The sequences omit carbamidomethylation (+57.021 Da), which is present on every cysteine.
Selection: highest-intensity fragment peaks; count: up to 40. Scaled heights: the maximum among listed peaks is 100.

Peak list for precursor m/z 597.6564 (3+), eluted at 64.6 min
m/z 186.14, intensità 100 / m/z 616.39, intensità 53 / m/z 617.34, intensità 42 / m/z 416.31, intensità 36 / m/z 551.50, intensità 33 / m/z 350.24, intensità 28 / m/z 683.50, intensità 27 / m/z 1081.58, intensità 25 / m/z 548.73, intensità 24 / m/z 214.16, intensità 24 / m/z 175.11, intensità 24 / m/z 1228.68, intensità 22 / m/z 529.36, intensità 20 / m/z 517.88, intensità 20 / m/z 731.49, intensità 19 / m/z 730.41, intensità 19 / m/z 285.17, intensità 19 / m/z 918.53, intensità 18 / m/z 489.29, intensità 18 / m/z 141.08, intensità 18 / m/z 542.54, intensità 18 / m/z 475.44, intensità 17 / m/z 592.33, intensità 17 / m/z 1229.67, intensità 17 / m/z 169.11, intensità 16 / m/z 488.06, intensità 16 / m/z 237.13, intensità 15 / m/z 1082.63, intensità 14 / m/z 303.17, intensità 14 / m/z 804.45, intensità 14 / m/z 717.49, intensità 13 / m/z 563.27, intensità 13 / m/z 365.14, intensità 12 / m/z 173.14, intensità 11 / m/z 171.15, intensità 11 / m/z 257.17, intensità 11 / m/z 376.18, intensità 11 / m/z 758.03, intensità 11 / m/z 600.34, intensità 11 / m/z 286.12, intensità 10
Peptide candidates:
1) NVIVHFYNSTSILQR (confidence 0.99)
Molecular formula: C81H127N23O23; Monoisotopic mass: 1789.9475 Da; Bond coverage: 13 of 14; Protein match: 2-isopropylmalate synthase (leuA, I7GGA0); Location: 161-175; Neutral mass: 1789.947 Da
Labelled peaks:
m/z 186.14, intensità 100 "a2" / m/z 616.39, intensità 53 "y5" / m/z 617.34, intensità 42 "unassigned" / m/z 416.31, intensità 36 "y3" / m/z 551.50, intensità 33 "unassigned" / m/z 350.24, intensità 28 "unassigned" / m/z 683.50, intensità 27 "y11++" / m/z 1081.58, intensità 25 "y9" / m/z 548.73, intensità 24 "unassigned" / m/z 214.16, intensità 24 "b2" / m/z 175.11, intensità 24 "y1" / m/z 1228.68, intensità 22 "y10" / m/z 529.36, intensità 20 "y4" / m/z 517.88, intensità 20 "unassigned" / m/z 731.49, intensità 19 "unassigned" / m/z 730.41, intensità 19 "unassigned" / m/z 285.17, intensità 19 "y2-H2O" / m/z 918.53, intensità 18 "y8" / m/z 489.29, intensità 18 "y12+++" / m/z 141.08, intensità 18 "unassigned" / m/z 542.54, intensità 18 "unassigned" / m/z 475.44, intensità 17 "unassigned" / m/z 592.33, intensità 17 "unassigned" / m/z 1229.67, intensità 17 "y10 iso1" / m/z 169.11, intensità 16 "unassigned" / m/z 488.06, intensità 16 "unassigned" / m/z 237.13, intensità 15 "unassigned" / m/z 1082.63, intensità 14 "y9 iso1" / m/z 303.17, intensità 14 "y2" / m/z 804.45, intensità 14 "y7" / m/z 717.49, intensità 13 "y6" / m/z 563.27, intensità 13 "b5" / m/z 365.14, intensità 12 "unassigned" / m/z 173.14, intensità 11 "unassigned" / m/z 171.15, intensità 11 "unassigned" / m/z 257.17, intensità 11 "unassigned" / m/z 376.18, intensità 11 "unassigned" / m/z 758.03, intensità 11 "unassigned" / m/z 600.34, intensità 11 "unassigned" / m/z 286.12, intensità 10 "unassigned"

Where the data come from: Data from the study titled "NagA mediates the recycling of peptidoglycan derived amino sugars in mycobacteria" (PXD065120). Sample organism: Mycolicibacterium smegmatis. Conditions of this sample: material: whole cells; medium: Middlebrook 7H9; time: mid-exponential phase (OD600 0.8); genotype: wild type. The digestion used trypsin. Spectrometer: Orbitrap Fusion. Fragment m/z values are accurate only to about 0.5.